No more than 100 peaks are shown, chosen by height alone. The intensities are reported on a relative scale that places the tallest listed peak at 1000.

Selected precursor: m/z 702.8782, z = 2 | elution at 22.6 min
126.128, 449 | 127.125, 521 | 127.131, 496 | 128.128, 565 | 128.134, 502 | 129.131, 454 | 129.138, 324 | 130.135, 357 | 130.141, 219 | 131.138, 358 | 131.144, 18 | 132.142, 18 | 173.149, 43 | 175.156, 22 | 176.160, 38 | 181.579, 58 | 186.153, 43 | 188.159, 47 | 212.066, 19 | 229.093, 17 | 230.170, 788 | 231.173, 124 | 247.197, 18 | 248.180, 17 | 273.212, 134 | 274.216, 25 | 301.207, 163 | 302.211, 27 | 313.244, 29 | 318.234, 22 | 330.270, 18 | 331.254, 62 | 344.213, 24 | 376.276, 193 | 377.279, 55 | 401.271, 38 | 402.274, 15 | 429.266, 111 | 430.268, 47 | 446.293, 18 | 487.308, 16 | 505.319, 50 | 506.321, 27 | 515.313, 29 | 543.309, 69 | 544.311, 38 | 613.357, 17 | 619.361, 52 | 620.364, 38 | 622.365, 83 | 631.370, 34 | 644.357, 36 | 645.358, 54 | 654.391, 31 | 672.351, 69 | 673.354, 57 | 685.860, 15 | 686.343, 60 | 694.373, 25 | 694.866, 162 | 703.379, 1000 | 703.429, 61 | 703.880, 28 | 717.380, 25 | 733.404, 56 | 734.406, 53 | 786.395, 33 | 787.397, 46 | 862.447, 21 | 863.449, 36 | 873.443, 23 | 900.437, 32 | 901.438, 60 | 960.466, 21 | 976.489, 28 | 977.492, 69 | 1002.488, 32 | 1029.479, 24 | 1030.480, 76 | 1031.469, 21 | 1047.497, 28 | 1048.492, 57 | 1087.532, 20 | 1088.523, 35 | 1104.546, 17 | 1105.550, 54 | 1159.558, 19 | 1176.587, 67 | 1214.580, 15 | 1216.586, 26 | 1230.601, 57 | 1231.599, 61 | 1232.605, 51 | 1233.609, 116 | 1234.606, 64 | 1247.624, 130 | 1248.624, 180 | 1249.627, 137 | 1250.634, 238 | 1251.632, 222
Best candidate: (tmt)-AQNENNEK(tmt) - 0.99
Elemental formula: C52[13C]8H99N15[15N]2O21
Calculated mass: 1403.7411 Da
Mass error: +0.6 ppm
Intensity explained: 62%
Cleavages seen: 7 of 7
Protein match: Serine/threonine protein phosphatase UIS2, putative (PF3D7_1464600, Q8IKJ1)
Protein positions: 672-679
Taxon: Plasmodium falciparum
Order not fixed by the main ion series: none
Fragment annotation: 126.13: tag reporter, 127.13: tag reporter, 127.13: tag reporter, 128.13: tag reporter, 128.13: tag reporter, 129.13: tag reporter, 129.14: tag reporter, 130.14: tag reporter, 130.14: tag reporter, 131.14: tag reporter, 131.14: tag reporter, 132.14: tag reporter M+1, 230.17: tag ion, 231.17: tag ion M+1, 273.21: a1, 274.22: a1 M+1, 301.21: b1, 302.21: b1 M+1, 376.28: y1, 377.28: y1 M+1, 401.27: a2, 402.27: a2 M+1, 429.27: b2, 430.27: b2 M+1, 487.31: y2-H2O, 505.32: y2, 506.32: y2 M+1, 515.31: a3, 543.31: b3, 544.31: b3 M+1, 619.36: y3, 620.36: y3 M+1, 644.36: a4, 672.35: b4, 673.35: b4 M+1, 733.40: y4, 734.41: y4 M+1, 786.40: b5, 862.45: y5, 900.44: b6, 976.49: y6, 1029.48: b7, 1104.55: y7

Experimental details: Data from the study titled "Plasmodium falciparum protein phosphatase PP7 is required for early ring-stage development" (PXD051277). The analysed material came from Plasmodium falciparum 3D7. Sample details: strain: 3D7 DiCre PP7-HA:loxP; material: schizonts (saponin-lysed parasite pellet); medium: RPMI 1640 with Albumax II in human erythrocytes; extract: SMOAC phosphopeptide enrichment, basic reversed-phase fractionation; tmt channels: vehicle (DMSO) vs rapamycin-induced PP7 disruption, 5 each; fraction: fraction 4. The digesting enzyme was trypsin. Acquired on Orbitrap Eclipse with HCD.